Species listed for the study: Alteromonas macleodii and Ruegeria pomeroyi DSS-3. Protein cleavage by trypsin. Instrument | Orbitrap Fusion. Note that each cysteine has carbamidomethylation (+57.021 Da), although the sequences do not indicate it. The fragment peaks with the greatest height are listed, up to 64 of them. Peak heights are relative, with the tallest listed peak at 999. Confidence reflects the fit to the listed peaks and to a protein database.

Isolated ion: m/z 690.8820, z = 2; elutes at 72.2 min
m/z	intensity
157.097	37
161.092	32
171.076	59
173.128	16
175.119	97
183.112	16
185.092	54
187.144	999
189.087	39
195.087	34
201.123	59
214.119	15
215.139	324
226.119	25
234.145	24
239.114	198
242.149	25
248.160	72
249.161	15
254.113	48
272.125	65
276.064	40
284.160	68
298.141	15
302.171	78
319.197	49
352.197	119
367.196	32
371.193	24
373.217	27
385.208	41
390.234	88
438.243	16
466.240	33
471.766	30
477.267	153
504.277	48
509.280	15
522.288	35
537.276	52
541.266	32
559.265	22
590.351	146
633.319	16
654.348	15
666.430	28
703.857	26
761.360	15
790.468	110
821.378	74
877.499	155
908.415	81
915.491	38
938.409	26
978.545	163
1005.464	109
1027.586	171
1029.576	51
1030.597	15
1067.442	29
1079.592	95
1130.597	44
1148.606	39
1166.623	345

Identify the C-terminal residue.
Lysine [K].

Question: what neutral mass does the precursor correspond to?
1379.749 Da, found by subtracting 1.00728 from the m/z and multiplying the difference by 2.

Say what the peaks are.
internal-ST-CO 161.09; internal-ST-H2O 171.08; internal-LS-CO 173.13; internal-LS-H2O 183.11; a2 187.14; internal-ST 189.09; internal-LS 201.12; b2 215.14; y2 248.16; b3-H2O 284.16; b3 302.17; y3 319.20; b4-H2O 385.21; y4 390.23; y5 477.27; y6 590.35; y8 790.47; y9 877.50; y10 978.55; y11 1079.59; y12-H2O 1148.61; y12 1166.62

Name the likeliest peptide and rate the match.
  TLSTTSTVLSAATK: very high, 99%

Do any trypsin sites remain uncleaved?
It has none.

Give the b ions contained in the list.
b2 and b3.

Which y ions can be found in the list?
y2, y3, y4, y5, y6, y8, y9, y10, y11 and y12.